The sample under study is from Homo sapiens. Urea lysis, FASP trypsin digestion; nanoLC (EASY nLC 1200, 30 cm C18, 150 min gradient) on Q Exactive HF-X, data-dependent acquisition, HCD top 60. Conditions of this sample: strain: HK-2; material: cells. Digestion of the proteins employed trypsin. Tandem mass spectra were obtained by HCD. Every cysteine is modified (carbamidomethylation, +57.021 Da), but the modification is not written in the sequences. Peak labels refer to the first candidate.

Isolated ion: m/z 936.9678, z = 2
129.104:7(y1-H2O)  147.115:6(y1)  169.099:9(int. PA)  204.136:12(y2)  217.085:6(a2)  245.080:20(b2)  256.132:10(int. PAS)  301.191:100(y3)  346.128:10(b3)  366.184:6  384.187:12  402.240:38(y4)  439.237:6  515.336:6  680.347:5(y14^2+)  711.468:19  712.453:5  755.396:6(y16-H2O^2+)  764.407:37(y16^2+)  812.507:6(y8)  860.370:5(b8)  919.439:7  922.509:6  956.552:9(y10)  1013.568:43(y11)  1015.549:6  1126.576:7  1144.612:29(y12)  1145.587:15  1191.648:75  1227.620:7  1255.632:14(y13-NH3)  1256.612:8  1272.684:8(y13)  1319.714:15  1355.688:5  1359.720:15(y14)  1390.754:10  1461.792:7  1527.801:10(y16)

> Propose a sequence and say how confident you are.
DETPASQMGGSTPVLTPGK
Confidence: 99%

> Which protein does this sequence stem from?
Splicing factor 3B subunit 1 (SF3B1, O75533), residues 339 to 357.

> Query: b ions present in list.
b2, b3 and b8.